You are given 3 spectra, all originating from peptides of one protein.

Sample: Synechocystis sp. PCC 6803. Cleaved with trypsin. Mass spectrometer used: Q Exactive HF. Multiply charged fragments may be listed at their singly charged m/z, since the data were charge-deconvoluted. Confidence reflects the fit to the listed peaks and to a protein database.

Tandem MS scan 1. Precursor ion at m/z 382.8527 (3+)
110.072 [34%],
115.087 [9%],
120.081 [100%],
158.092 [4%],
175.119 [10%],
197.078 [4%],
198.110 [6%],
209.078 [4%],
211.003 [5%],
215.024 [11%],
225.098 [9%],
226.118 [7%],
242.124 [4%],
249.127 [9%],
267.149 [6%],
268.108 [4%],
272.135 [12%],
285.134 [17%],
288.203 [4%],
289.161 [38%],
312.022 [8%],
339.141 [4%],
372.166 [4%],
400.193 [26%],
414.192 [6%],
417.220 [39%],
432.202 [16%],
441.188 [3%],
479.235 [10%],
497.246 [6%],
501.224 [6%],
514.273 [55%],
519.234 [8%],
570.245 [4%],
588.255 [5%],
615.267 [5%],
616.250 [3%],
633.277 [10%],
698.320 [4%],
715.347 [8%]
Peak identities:
mz,ion
175.119,y_1
289.161,y_2
417.220,y_3
514.273,y_4
715.347,y_6
432.202,b_3
519.234,b_4
633.277,b_5
158.092,y_1-NH3
272.135,y_2-NH3
400.193,y_3-NH3
497.246,y_4-NH3
249.127,y_4-NH3^2+
698.320,y_6-NH3
414.192,b_3-H2O
501.224,b_4-H2O
615.267,b_5-H2O
616.250,b_5-NH3
267.149,a_2
225.098,int. HS
226.118,int. PQ
285.134,int. FH
339.141,int. HSN
372.166,int. FHS
110.072,immonium H
120.081,immonium F
What it could be:
1. FFHSNPQNR [fairly confident, 95%]
2. FHFSNPQNR [doubtful, 5%]
The order of two neighbouring residues is in doubt.

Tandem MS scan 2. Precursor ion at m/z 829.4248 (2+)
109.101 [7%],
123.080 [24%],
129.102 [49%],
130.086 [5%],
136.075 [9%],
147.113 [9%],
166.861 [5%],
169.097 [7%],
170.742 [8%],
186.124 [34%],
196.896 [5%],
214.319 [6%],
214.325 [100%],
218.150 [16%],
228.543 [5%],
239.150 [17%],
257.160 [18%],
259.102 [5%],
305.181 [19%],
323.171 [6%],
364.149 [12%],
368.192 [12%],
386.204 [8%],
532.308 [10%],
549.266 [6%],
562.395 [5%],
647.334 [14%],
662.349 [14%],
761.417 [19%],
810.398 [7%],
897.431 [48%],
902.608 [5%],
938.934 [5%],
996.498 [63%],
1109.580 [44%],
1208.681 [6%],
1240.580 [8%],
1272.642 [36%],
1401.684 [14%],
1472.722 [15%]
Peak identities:
mz,ion
147.113,y_1
218.150,y_2
305.181,y_3
532.308,y_5
647.334,y_6
810.398,y_7
897.431,y_8
996.498,y_9
1109.580,y_10
1272.642,y_11
1401.684,y_12
1472.722,y_13
186.124,b_2
257.160,b_3
386.204,b_4
549.266,b_5
662.349,b_6
761.417,b_7
1240.580,b_11
129.102,y_1-H2O
130.086,y_1-NH3
169.097,b_2-NH3
239.150,b_3-H2O
368.192,b_4-H2O
364.149,int. AEY
136.075,immonium Y
What it could be:
1. GKAEYLVSYDNLSAK [confident, 99%]

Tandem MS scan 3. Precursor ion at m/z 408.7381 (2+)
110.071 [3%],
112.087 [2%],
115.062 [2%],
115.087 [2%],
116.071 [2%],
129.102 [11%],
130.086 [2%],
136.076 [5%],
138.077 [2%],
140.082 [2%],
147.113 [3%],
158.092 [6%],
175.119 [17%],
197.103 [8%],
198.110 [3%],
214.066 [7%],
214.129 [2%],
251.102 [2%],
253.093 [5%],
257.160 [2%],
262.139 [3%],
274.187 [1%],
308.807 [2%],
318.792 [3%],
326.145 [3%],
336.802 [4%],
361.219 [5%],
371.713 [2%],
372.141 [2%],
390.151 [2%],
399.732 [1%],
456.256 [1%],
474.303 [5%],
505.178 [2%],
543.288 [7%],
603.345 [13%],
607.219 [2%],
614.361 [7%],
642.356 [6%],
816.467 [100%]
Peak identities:
mz,ion
175.119,y_1
274.187,y_2
361.219,y_3
474.303,y_4
603.345,y_5
214.129,b_2
456.256,b_4
543.288,b_5
642.356,b_6
158.092,y_1-NH3
257.160,y_2-NH3
371.713,y_6-NH3^2+
197.103,b_2-NH3
326.145,b_3-NH3
614.361,a_6
399.732,p-H2O^2+
816.467,p
112.087,immonium R-NH3
What it could be:
1. GREISVR [confident, 99%]

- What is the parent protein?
  Phycobilisome 32.1 kDa linker polypeptide, phycocyanin-associated, rod 2 (cpcC2, P73204).

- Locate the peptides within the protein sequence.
  GREISVR (64-70), FFHSNPQNR (86-94), GKAEYLVSYDNLSAK (242-256).

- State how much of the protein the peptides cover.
  31 out of 273 residues (11%).